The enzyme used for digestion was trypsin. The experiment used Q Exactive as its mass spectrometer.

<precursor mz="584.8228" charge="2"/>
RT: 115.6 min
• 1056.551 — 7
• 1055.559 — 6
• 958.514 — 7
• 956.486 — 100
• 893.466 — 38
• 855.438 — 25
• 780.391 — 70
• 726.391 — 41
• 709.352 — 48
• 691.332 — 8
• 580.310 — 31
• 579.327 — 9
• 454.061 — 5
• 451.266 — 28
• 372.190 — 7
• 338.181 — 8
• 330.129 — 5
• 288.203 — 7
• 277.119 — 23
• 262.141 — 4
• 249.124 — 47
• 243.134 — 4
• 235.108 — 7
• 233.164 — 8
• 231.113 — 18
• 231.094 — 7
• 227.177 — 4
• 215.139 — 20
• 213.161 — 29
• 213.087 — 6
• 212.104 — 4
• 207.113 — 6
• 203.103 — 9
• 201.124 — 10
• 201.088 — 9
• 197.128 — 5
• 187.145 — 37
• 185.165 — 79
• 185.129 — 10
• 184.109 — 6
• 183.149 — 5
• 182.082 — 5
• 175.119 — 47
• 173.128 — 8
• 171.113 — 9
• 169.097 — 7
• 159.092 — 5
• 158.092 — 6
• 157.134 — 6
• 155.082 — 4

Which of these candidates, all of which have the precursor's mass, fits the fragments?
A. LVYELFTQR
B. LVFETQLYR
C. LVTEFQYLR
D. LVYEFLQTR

Option C: LVTEFQYLR.

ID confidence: confident
Fragment assignments: 956.486: y7 | 185.165: a2 | 175.119: y1 | 249.124: int EF-CO | 726.391: y5 | 213.161: b2 | 451.266: y3 | 855.438: y6 | 277.119: int EF | 201.124: int VT | 579.327: y4 | 173.128: int VT-CO | 288.203: y2 | 1055.559: y8 | 158.092: y1-NH3